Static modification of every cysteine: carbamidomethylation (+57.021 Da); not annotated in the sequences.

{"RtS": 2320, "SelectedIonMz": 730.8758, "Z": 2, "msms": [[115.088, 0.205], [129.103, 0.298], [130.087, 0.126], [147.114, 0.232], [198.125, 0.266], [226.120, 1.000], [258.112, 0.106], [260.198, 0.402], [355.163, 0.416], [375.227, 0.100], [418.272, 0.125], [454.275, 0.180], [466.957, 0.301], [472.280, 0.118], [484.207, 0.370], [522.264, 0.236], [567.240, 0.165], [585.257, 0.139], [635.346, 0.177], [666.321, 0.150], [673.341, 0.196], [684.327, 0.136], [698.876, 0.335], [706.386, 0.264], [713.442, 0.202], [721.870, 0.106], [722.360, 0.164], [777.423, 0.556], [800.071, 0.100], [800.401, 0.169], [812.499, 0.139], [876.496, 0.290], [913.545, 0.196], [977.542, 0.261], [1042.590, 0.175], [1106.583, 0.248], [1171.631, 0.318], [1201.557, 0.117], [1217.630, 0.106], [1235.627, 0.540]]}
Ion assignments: 147.114 y1+ +K, 260.198 y2+ +L, 375.227 y3+ +D, 522.264 y4+ +M(+15.99), 635.346 y5+ +L, 706.386 y6+ +A, 777.423 y7+ +A, 876.496 y8+ +V, 977.542 y9+ +T, 1106.583 y10+ +E, 1235.627 y11+ +E, 226.120 b2+ +PQ, 355.163 b3+ +E, 484.207 b4+ +E, 585.257 b5+ +T, 684.327 b6+ +V, 1201.557 b11+, 129.103 y1-H2O+, 130.087 y1-NH3+, 812.499 y8-CH4SO+, 913.545 y9-CH4SO+, 1042.590 y10-CH4SO+, 1171.631 y11-CH4SO+, 673.341 y12-H2O++, 567.240 b5-H2O+, 666.321 b6-H2O+, 198.125 a2+, 698.876 precursor-CH4SO++, 721.870 precursor-H2O++, 722.360 precursor-NH3++, 258.112 int. QE
Peptide call: PQEETVAALM(+15.99)DLK 0.50; or PQEETVAAIM(+15.99)DIK 0.50
These differ only by I and L, which have the same mass.

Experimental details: The material is from Homo sapiens. Proteins were proteolysed with trypsin. The fragments were produced by HCD.